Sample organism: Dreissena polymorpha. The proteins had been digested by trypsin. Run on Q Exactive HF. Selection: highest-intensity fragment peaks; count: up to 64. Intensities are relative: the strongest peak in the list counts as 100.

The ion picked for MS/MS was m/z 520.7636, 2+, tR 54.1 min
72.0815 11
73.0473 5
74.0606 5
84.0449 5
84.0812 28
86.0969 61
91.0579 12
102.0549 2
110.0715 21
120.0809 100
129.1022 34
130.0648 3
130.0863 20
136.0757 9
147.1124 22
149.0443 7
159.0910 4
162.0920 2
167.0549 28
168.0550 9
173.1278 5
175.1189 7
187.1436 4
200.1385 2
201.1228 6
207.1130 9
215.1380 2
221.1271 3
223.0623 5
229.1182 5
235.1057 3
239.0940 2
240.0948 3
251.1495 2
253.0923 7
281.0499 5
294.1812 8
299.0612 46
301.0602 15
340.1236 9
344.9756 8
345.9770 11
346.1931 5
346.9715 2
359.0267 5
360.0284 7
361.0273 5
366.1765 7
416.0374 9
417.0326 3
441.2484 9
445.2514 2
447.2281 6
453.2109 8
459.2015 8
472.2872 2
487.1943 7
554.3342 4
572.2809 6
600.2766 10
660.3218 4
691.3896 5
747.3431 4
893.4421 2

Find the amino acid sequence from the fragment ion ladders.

The precursor is at m/z 520.7636, its charge is 2+, and its neutral mass is 1039.513 Da.

The y ions, taken from the C-terminus, build up from water plus a proton (19.018):
y1 147.1124: +128.0946 = K
y2 294.1812: +147.0688 = F
y3 441.2484: +147.0672 = F
y4 554.3342: +113.0858 = L/I
y5 691.3896: +137.0554 = H
y7 893.4421: +202.0525 = a gap, perhaps D + S
From the last y ion to the whole peptide (MH+): 147.08 = F

b series, N-terminal end first, starting from the mass of a proton (1.007):
b2 235.1057: +234.0984 = a gap, perhaps A + Y, or F + S, or H + P
b4 487.1943: +252.0886 = a gap, perhaps D + H
b5 600.2766: +113.0823 = L/I
b6 747.3431: +147.0665 = F
Step from the final b ion to the whole peptide (MH+ - H2O): 275.17 = a gap, perhaps F + K

Across the two ladders, b 235.1057 to the complement of y 893.4421: 87.02 = S
Across the two ladders, b 235.1057 to the complement of y 691.3896: 115.03 = D

FSDHIFFK matches; calculated mass 1039.513 Da. The masses do not tell L from I, so that choice is not read from the ladders.

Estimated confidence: very strong, 99%
Fragment assignments:
147.1124  y1
294.1812  y2
441.2484  y3
554.3342  y4
691.3896  y5
893.4421  y7
447.2281  y7++
235.1057  b2
487.1943  b4
600.2766  b5
747.3431  b6
129.1022  y1-H2O
130.0863  y1-NH3
207.1130  a2
572.2809  a5
251.1495  int HI
253.0923  int DH
340.1236  int SDH
366.1765  int DHI
453.2109  int SDHI
84.0812  imm. K-NH3
86.0969  imm. L/I
110.0715  imm. H
120.0809  imm. F